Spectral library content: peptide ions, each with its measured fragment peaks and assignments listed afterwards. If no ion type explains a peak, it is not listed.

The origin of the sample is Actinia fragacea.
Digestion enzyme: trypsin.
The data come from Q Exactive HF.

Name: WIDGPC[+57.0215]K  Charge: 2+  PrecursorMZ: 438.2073
- [129.102]=26 [y1-H2O]
- [130.086]=15 [y1-NH3]
- [133.043]=9 [Imm-C(cam)]
- [147.112]=24 [y1]
- [159.091]=100 [Imm-W]
- [270.108]=7 [internal DGP]
- [272.175]=82 [a2]
- [307.143]=11 [y2]
- [315.111]=11 [internal GPC[+57.0215]]
- [404.195]=25 [y3]
- [429.692]=8 [precursor-NH3++]
- [461.216]=78 [y4]
- [558.232]=13 [y5-H2O]
- [576.243]=92 [y5]
- [671.315]=6 [y6-H2O]
- [689.327]=57 [y6]
Confidence: almost certain

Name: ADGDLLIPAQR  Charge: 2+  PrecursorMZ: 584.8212
- [101.071]=15 [Imm-Q]
- [175.119]=25 [y1]
- [187.070]=15 [b2]
- [244.092]=12 [b3]
- [359.118]=14 [b4]
- [454.237]=8 [y4-NH3]
- [471.266]=100 [y4]
- [472.202]=12 [b5]
- [697.432]=44 [y6]
- [810.519]=17 [y7]
Confidence: almost certain